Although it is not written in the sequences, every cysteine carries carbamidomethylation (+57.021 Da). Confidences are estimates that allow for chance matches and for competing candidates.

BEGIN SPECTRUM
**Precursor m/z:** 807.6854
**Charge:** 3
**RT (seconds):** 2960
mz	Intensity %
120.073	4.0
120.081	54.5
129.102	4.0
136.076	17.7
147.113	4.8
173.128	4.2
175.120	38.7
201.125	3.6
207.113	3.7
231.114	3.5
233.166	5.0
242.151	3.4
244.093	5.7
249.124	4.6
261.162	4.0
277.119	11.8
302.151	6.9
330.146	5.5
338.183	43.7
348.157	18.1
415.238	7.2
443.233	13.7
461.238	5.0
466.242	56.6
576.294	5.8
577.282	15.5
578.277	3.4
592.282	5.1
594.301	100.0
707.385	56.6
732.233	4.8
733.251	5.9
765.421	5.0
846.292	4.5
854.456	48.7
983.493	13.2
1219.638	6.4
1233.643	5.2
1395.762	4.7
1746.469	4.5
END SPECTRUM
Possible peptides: {"EFAIMNEDQDDEEFLQQYR with an M+1 precursor": "good"}
Modifications: none; Cleavages seen: 11 of 18; From protein: Phosducin-like protein (PDCL, Q13371); Protein positions: 123-141; Measured neutral mass: 2420.034 Da (M+1 peak); Residues whose order the peaks leave open: E1-F2, N6-E12
Explained peaks:
Imm-F 120.081
Imm-Y 136.076
y1 175.120
int(FL-CO) 233.166
int(LQ) 242.151
int(NE) 244.093
a2 249.124
int(FL) 261.162
b2 277.119
b3-H2O 330.146
y2 338.183
b3 348.157
b4-H2O 443.233
b4 461.238
y3 466.242
y4-H2O 576.294
b5 592.282
y4 594.301
y5 707.385
y6 854.456
y7 983.493

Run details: Species sampled: Homo sapiens. Proteins were cut into peptides with trypsin. Precursors were fragmented using HCD.